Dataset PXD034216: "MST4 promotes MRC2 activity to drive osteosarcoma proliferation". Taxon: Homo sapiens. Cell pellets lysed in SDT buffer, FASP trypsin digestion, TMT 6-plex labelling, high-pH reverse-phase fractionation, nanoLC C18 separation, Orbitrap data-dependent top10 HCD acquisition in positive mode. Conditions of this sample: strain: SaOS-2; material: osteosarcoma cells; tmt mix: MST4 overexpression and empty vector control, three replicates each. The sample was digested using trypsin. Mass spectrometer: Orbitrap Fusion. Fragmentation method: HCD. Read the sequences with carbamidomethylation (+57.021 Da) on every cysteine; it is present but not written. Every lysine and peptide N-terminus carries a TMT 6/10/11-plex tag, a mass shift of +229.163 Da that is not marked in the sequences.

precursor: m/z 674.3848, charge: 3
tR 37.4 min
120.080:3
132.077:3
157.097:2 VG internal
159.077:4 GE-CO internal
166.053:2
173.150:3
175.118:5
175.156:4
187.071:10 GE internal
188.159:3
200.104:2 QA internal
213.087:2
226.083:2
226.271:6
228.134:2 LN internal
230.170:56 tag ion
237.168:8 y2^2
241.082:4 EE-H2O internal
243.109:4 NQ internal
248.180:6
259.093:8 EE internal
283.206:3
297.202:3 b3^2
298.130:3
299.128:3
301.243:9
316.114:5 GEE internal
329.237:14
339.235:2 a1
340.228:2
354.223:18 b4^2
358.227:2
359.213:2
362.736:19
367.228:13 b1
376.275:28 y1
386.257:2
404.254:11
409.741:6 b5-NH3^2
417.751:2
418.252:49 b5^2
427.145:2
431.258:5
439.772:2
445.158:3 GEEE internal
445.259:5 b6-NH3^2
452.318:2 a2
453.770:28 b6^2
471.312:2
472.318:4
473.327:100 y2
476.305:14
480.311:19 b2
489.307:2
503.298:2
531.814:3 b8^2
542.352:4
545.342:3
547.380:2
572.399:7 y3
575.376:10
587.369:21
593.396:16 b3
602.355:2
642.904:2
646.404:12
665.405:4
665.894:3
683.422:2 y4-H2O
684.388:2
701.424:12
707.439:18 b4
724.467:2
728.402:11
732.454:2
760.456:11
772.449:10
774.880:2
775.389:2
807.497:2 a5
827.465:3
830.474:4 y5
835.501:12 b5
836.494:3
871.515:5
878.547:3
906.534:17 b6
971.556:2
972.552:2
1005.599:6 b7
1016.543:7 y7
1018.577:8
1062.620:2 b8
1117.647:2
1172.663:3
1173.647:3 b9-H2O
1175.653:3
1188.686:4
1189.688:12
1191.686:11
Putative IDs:
#1 HLLNQAVGEEEVPK, firm
PTMs: only the fixed ones
Chemical formula: C84[13C]8H151N21[15N]2O27
Calculated monoisotopic mass: 2020.1359 Da
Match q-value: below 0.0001
From protein: Nuclear speckle splicing regulatory protein 1 (NSRP1, Q9H0G5)
Residues: 186-199
Species: Homo sapiens
Residues whose order the peaks leave open: none